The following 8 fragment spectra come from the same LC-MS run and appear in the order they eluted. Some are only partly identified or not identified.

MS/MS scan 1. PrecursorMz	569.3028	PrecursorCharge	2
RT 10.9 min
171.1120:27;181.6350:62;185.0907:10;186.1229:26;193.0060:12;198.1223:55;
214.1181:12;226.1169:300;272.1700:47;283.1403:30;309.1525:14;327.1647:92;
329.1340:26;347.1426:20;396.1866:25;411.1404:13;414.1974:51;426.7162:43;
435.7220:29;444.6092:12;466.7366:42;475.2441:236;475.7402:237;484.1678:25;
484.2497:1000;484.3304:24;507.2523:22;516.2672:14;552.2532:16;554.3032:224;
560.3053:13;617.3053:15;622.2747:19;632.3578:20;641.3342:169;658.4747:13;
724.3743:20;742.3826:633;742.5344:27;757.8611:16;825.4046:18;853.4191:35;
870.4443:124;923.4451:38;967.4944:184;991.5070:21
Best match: AVPQTSPGQPR
Conf.: confident
Mods: none
Protein match: Tyrosine-protein phosphatase CDC14 (CDC14, Q00684)
Location: 424-434
Observed mass: 1136.591 Da
Ion assignments: b2+ at 171.1120 | int. SP at 185.0907 | int. PQ-CO at 198.1223 | int. PQ at 226.1169 | y2+ at 272.1700 | int. PGQ at 283.1403 | int. PQT-H2O at 309.1525 | int. PQT at 327.1647 | int. PQTS at 414.1974 | y8-H2O++ at 426.7162 | y8++ at 435.7220 | y9-H2O++ at 475.2441 | y9-NH3++ at 475.7402 | y9++ at 484.2497 | y5+ at 554.3032 | y6+ at 641.3342 | y7-H2O+ at 724.3743 | y7+ at 742.3826 | y8-NH3+ at 853.4191 | y8+ at 870.4443 | y9+ at 967.4944

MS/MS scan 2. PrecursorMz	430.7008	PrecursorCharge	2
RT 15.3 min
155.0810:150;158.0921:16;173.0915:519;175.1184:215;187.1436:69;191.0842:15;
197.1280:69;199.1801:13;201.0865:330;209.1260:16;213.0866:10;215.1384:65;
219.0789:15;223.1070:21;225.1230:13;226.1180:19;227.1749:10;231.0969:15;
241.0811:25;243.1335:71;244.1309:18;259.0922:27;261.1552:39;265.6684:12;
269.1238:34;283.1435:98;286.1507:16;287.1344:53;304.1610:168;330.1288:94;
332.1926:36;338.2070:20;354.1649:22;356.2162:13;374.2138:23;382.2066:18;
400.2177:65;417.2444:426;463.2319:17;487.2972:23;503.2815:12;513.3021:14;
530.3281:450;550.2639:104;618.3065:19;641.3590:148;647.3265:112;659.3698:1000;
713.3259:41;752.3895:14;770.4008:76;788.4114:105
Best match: FYSMANK
Conf.: fairly confident
Mods: none
Protein match: Protein disulfide-isomerase (PDI1, P17967)
Location: 177-183
Observed mass: 859.387 Da
Ion assignments: y2-NH3+ at 244.1309 | y2+ at 261.1552 | a2+ at 283.1435 | y3+ at 332.1926 | y4+ at 463.2319 | y5+ at 550.2639 | y6+ at 713.3259

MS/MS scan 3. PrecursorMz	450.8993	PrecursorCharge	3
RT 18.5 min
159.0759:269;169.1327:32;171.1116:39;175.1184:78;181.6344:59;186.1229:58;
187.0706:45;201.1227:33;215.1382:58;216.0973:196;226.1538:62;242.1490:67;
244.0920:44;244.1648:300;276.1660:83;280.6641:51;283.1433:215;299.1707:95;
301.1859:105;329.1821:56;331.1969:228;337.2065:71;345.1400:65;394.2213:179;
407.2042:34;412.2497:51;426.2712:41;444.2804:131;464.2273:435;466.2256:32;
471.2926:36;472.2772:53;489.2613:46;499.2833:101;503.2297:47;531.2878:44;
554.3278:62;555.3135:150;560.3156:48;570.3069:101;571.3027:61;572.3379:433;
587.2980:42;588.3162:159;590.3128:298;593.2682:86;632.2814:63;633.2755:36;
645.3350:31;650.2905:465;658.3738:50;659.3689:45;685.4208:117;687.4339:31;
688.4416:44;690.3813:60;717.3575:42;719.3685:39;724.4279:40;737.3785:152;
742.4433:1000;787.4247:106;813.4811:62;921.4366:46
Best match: LMK[+57.0215]SAIGEGMTR
Conf.: leaning
Observed mass: 1349.676 Da
Ion assignments: y1+ at 175.1184 | int. AIG at 242.1490 | int. GEG at 244.0920 | y2+ at 276.1660 | int. SAIG at 329.1821 | y3+ at 407.2042 | y4+ at 464.2273 | b5-H2O+ at 570.3069 | b5+ at 588.3162 | y5+ at 593.2682 | y6-H2O+ at 632.2814 | y6+ at 650.2905 | y9+ at 921.4366

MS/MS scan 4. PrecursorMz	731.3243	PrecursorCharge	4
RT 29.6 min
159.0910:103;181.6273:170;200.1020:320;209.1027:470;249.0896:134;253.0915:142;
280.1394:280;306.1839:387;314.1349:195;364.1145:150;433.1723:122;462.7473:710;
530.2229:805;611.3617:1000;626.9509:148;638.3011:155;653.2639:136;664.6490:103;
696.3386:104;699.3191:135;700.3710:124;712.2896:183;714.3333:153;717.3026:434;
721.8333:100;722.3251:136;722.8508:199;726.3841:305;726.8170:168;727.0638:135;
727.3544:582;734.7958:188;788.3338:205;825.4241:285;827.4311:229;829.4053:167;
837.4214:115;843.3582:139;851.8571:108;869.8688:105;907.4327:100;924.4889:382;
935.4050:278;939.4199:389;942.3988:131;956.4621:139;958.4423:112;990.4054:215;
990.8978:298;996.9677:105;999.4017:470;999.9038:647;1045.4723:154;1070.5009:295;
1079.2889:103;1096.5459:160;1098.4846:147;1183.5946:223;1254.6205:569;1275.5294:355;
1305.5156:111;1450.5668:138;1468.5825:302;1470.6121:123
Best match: EMWQHGHFDHYPPGYDPTDPNRPK with an M+1 precursor
Conf.: fairly confident
Mods: none
Protein match: Phospholipid-transporting ATPase DNF1 (DNF1, P32660)
Location: 1413-1436
Observed mass: 2921.268 Da (M+1 peak)
Ion assignments: imm. W at 159.0910 | y5++ at 306.1839 | int. DPT at 314.1349 | int. PGYD at 433.1723 | y8++ at 462.7473 | int. PPGYD at 530.2229 | y5+ at 611.3617 | b10++ at 653.2639 | b5+ at 712.2896 | y6+ at 726.3841 | prec-NH3++++ at 726.8170 | prec-NH3++++ iso1 at 727.0638 | y13++ at 727.3544 | b11++ at 734.7958 | y7+ at 827.4311 | y8+ at 924.4889 | b16-H2O++ at 990.4054 | b16-NH3++ at 990.8978 | b16++ at 999.4017 | b16++ iso1 at 999.9038 | b10+ at 1305.5156 | b11-H2O+ at 1450.5668 | b11+ at 1468.5825

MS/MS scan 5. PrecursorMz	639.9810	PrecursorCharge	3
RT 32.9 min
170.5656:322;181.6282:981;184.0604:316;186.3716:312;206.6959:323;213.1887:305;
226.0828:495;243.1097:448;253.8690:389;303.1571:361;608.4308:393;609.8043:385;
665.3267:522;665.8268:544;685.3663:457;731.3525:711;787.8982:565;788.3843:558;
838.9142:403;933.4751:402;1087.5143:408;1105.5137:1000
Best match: NQTIDQLGDTFHNTSVK
Conf.: fairly confident
Mods: none
Protein match: Protein transport protein BET1 (BET1, P22804)
Location: 87-103
Observed mass: 1916.921 Da
Ion assignments: b2-NH3+ at 226.0828 | b2+ at 243.1097 | y11++ at 609.8043 | y12-NH3++ at 665.3267 | y12-NH3++ iso1 at 665.8268 | y6+ at 685.3663 | y13++ at 731.3525 | y14++ at 787.8982 | y8+ at 933.4751 | y10-H2O+ at 1087.5143 | y10+ at 1105.5137

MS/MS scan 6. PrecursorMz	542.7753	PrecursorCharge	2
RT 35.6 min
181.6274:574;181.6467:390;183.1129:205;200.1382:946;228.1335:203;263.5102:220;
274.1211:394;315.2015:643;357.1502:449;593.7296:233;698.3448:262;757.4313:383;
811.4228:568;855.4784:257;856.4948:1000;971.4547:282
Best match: IC[+57.0215]LELVHSN
Conf.: confident
Mods: carbamidomethylation on C2
Protein match: Vacuole transporter chaperone complex subunit 5 (VTC5, P38966)
Location: 549-557
Observed mass: 1083.536 Da
Ion assignments: b2+ at 274.1211 | y3+ at 357.1502 | y6+ at 698.3448 | y7+ at 811.4228 | y8+ at 971.4547

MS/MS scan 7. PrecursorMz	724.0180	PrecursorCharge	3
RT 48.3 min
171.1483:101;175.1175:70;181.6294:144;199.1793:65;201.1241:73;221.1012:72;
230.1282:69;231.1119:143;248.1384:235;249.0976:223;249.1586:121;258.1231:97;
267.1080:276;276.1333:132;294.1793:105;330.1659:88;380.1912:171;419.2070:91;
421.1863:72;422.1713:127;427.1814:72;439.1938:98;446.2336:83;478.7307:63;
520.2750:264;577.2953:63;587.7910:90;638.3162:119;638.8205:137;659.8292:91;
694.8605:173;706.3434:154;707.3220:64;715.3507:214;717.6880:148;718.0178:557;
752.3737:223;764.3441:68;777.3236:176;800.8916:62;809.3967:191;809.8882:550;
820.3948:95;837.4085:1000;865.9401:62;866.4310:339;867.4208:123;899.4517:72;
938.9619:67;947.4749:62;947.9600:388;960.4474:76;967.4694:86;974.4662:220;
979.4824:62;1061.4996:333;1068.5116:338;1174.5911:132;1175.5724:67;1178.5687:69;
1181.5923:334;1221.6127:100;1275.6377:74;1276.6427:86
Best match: QFYIN[+0.9840]DLTISHPYATTER
Conf.: confident
Mods: deamidation on N5
Protein match: Diacylglycerol pyrophosphate phosphatase 1 (DPP1, Q05521)
Location: 44-61
Observed mass: 2169.032 Da
Ion assignments: y1+ at 175.1175 | int. IS at 201.1241 | a2+ at 248.1384 | b2-H2O+ at 258.1231 | b2+ at 276.1333 | int. DLT at 330.1659 | y7++ at 419.2070 | b3-H2O+ at 421.1863 | b3-NH3+ at 422.1713 | b3+ at 439.1938 | y8-H2O++ at 478.7307 | y5+ at 577.2953 | y10++ at 587.7910 | y11++ at 638.3162 | y11++ iso1 at 638.8205 | y12++ at 694.8605 | prec-H2O+++ at 718.0178 | y13++ at 752.3737 | y14++ at 809.8882 | y7+ at 837.4085 | y15++ at 866.4310 | y16-H2O++ at 938.9619 | y16++ at 947.9600 | y8+ at 974.4662 | y9+ at 1061.4996 | y10+ at 1174.5911 | b10-H2O+ at 1178.5687 | y11+ at 1275.6377 | y11+ iso1 at 1276.6427

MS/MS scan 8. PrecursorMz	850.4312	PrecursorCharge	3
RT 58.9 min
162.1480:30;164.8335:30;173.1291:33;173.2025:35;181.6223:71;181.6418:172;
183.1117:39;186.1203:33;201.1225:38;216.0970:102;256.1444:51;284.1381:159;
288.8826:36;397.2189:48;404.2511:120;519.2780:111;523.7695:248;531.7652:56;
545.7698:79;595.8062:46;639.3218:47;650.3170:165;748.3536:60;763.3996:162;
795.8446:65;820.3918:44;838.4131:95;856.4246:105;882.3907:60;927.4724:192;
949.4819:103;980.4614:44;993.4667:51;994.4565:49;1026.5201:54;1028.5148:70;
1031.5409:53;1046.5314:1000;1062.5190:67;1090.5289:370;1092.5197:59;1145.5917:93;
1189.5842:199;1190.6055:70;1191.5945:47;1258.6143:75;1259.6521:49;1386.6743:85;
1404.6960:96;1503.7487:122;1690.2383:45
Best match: GFATVHGSVAYVSQVPWIMN[+0.9840]GTVK
Conf.: fairly confident
Mods: deamidation on N20
Protein match: Metal resistance protein YCF1 (YCF1, P39109)
Location: 685-708
Observed mass: 2548.272 Da
Ion assignments: int. TV-CO at 173.1291 | int. TV-H2O at 183.1117 | int. TV at 201.1225 | int. SQ at 216.0970 | int. PW-CO at 256.1444 | int. PW at 284.1381 | y4+ at 404.2511 | y5+ at 519.2780 | y9++ at 523.7695 | b11++ at 545.7698 | y6+ at 650.3170 | y7+ at 763.3996 | b9-H2O+ at 838.4131 | b9+ at 856.4246 | b10+ at 927.4724 | y8+ at 949.4819 | y9-H2O+ at 1028.5148 | y9+ at 1046.5314 | b11+ at 1090.5289 | y10+ at 1145.5917 | b12+ at 1189.5842 | b13-H2O+ at 1258.6143 | b14-H2O+ at 1386.6743 | b14+ at 1404.6960 | b15+ at 1503.7487

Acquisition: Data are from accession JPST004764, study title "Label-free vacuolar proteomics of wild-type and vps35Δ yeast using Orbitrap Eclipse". The sample was prepared from Saccharomyces cerevisiae. Conditions of this sample: strain: BY4741; material: isolated vacuoles; genotype: vps35 deletion; time: stationary phase. Proteolysis: trypsin. Acquired on Orbitrap Eclipse with HCD.